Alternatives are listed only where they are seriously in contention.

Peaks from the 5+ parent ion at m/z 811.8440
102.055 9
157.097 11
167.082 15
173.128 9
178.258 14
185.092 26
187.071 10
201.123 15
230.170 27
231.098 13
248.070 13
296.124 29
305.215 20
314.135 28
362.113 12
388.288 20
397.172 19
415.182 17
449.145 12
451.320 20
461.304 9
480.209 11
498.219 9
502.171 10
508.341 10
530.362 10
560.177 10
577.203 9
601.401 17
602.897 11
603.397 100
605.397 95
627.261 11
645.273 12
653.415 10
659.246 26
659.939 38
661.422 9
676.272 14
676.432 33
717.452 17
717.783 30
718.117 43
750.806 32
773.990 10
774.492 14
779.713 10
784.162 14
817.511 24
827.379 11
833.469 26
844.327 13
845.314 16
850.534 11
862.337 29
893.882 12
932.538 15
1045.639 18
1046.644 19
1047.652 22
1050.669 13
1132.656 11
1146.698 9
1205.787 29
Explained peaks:
| m/z | ion |
|---|---|
| 451.32 | y1 +K[TMTpro] |
| 508.34 | y2 +G |
| 605.40 | y3 +P |
| 676.43 | y4 +A |
| 1205.79 | y6 +PK[TMTpro] |
| 603.40 | y6 2+ |
| 659.94 | y7 2+ +I |
| 717.45 | y8 2+ +D |
| 773.99 | y9 2+ +L |
| 1047.65 | y11 2+ +DK[TMTpro] |
| 717.78 | y12 3+ +G |
| 750.81 | y13 3+ +V |
| 817.51 | y15 3+ +TV |
| 850.53 | y16 3+ +V |
| 248.07 | b2 +C[Carbamidomethyl]S |
| 362.11 | b3 +N |
| 449.15 | b4 +S |
| 577.20 | b6 +AG |
| 676.27 | b7 +V |
| 862.34 | b9 +GE |
| 502.17 | b5-H2O |
| 560.18 | b6-NH3 |
| 659.25 | b7-NH3 |
| 844.33 | b9-H2O |
| 845.31 | b9-NH3 |
| 157.10 | int GV |
| 167.08 | int PS-H2O |
| 173.13 | int VT-CO |
| 185.09 | int PS |
| 187.07 | int GE |
| 201.12 | int VT |
| 231.10 | int ET |
| 296.12 | int EPS-H2O |
| 314.14 | int EPS |
| 415.18 | int PSET |
| 530.36 | int PK[TMTpro] |
| 601.40 | int PK[TMTpro]A |
| 645.27 | int PSETTE |
| 661.42 | int DK[TMTpro]L |
| 102.06 | imm E |
| 305.22 | cleaved tag |
| 718.12 | y12 3+ iso1 |
| 774.49 | y9 2+ iso1 |
Ranking:
  C[Carbamidomethyl]SNSAGVGEPSETTEVTVVGDK[TMTpro]LDIPK[TMTpro]APGK[TMTpro]	near certain, 99%
Modifications: carbamidomethylation on C1, a TMTpro tag on K22, a TMTpro tag on K27 and a TMTpro tag on K31 | Chemical formula: C156[13C]21H295N39[15N]6O59S | Theoretical neutral mass: 4054.1714 Da | Protein: Myomesin-1 (Myom1, Q62234) | Position in protein: 694-724 | Organism: Mus musculus

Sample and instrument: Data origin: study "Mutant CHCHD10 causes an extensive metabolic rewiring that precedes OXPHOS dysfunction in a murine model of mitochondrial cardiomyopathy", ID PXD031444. This sample is of Mus musculus origin. The sample: material: heart. The enzyme used for digestion was trypsin. The instrument in this experiment was Orbitrap Fusion Lumos; ions were fragmented by HCD.